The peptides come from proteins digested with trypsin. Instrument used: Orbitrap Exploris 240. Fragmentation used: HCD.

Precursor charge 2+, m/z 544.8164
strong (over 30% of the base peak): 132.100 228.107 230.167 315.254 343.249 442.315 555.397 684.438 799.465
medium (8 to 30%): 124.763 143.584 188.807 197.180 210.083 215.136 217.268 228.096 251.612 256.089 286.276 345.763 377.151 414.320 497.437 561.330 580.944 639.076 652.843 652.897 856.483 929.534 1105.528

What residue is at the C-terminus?
Leucine or isoleucine, symbol L/I.

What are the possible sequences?
(tmt)-IVLEDGTL (99%)

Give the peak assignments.
  132.100 y1+
  215.136 y2-H2O+
  230.167 whole tag
  315.254 a1+
  343.249 b1+
  414.320 a2+
  442.315 b2+
  555.397 b3+
  684.438 b4+
  799.465 b5+
  856.483 b6+